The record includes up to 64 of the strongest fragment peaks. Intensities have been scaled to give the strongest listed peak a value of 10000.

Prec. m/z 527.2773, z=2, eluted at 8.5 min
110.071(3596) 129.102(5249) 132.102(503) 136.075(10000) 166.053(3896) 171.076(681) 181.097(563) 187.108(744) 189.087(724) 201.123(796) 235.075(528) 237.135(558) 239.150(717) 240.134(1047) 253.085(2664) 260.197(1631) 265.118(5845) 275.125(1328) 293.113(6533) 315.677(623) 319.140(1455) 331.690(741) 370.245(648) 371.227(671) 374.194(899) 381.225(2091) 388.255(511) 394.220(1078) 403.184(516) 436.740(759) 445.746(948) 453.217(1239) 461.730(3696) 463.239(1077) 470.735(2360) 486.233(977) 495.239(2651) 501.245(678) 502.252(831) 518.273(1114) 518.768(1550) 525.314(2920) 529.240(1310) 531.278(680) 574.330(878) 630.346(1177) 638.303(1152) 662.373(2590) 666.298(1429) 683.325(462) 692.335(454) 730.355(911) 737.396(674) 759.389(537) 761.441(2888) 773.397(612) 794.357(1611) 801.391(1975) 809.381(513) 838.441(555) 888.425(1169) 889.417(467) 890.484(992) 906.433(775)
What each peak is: 110.071 immonium H, 132.102 y1, 136.075 immonium Y, 237.135 internal VH, 260.197 y2, 265.118 a2, 275.125 internal HH, 293.113 b2, 331.690 y5++, 370.245 y3-H2O, 371.227 y3-NH3, 374.194 internal VHH, 381.225 y6++, 388.255 y3, 394.220 internal HQK, 403.184 internal HHQ, 436.740 y7-H2O++, 445.746 y7++, 453.217 b7-NH3++, 461.730 b7++, 501.245 a4, 502.252 internal VHHQ, 518.273 precursor-H2O++, 518.768 precursor-NH3++, 525.314 y4, 529.240 b4, 531.278 internal HHQK, 638.303 a5, 662.373 y5, 666.298 b5, 761.441 y6, 794.357 b6, 890.484 y7
Proposed sequence: YEVHHQKL (confidence 99%)
Modified residues: none
Formula: C48H72N14O13
Theoretical neutral mass: 1052.5403 Da
Precursor error: -0.3 ppm
Source protein: Amyloid-beta precursor protein (APP, P05067)
Position in protein: 681-688
Residues whose order the peaks leave open: none

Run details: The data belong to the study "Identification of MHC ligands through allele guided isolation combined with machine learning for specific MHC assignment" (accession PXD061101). Organism of origin: Homo sapiens. Sample details: strain: LP-1; material: cell line MHC class I immunopeptides; extract: 35% acetonitrile C18 elution. Enzyme: none (no digestion step). Fragmentation was carried out by HCD, with Q Exactive as the instrument.